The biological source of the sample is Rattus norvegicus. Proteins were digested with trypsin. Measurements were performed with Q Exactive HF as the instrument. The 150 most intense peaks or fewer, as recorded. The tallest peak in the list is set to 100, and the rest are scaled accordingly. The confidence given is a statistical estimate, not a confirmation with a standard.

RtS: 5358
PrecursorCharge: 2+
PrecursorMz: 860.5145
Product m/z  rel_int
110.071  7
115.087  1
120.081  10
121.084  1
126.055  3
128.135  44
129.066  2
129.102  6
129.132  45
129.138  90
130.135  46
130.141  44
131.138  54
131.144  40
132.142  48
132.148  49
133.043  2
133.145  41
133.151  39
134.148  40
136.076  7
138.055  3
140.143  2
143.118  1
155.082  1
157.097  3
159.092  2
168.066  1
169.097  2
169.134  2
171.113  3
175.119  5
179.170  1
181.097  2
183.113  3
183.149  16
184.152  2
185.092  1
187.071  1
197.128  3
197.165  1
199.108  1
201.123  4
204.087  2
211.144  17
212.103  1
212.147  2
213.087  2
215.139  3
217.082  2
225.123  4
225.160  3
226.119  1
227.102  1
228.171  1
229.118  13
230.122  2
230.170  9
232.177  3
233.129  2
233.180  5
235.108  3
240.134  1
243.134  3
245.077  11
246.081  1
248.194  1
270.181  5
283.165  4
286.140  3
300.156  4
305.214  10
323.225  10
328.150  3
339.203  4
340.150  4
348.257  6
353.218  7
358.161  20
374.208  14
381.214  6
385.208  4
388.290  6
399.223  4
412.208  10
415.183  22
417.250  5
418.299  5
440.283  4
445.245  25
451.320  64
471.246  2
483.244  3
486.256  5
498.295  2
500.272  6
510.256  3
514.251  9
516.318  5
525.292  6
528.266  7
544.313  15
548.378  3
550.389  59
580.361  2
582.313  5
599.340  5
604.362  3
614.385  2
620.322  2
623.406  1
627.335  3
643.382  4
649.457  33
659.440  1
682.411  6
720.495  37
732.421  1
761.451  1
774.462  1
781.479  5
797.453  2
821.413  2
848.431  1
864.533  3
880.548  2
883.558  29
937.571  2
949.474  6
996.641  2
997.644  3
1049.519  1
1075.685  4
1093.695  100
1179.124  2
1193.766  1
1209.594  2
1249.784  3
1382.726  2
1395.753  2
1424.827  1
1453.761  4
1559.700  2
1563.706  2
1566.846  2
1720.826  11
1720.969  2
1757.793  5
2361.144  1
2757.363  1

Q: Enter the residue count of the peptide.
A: 13 amino acid residues.

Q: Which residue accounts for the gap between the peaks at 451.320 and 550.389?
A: Observed difference: 99.069. Matching residue: valine (V). Residue mass: 99.068.

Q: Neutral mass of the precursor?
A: It comes to 1719.014 Da, via (m/z − 1.00728) × 2.

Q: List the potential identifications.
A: LDELGVPLYAVVK[TMTpro] (confidence 0.99)

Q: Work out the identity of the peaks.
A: 128.135 reporter; 129.102 internal-GV-CO; 129.132 reporter; 129.138 reporter; 130.135 reporter; 130.141 reporter; 131.138 reporter; 131.144 reporter; 132.142 reporter; 132.148 reporter; 133.145 reporter; 133.151 reporter; 134.148 reporter; 136.076 imm. Y; 143.118 internal-LG-CO; 157.097 internal-GV; 169.134 internal-VP-CO; 171.113 internal-LG; 183.149 internal-PL-CO; 184.152 internal-PL-CO isotope; 197.128 internal-VP; 201.123 a2; 211.144 internal-PL; 212.147 internal-PL isotope; 215.139 internal-EL-CO; 217.082 internal-DE-CO; 225.123 internal-EL-H2O; 229.118 b2; 230.122 b2 isotope; 235.108 internal-YA; 243.134 internal-EL; 245.077 internal-DE; 246.081 internal-DE isotope; 270.181 internal-LGV; 300.156 internal-ELG; 305.214 intact tag; 340.150 b3-H2O; 358.161 b3; 374.208 internal-PLY; 399.223 internal-ELGV; 415.183 internal-DELG; 445.245 internal-PLYA; 451.320 y1; 471.246 b4; 500.272 a5; 510.256 b5-H2O; 528.266 b5; 544.313 internal-PLYAV; 550.389 y2; 599.340 a6; 627.335 b6; 643.382 internal-PLYAVV; 649.457 y3; 720.495 y4; 883.558 y5; 996.641 y6; 1093.695 y7; 1249.784 y9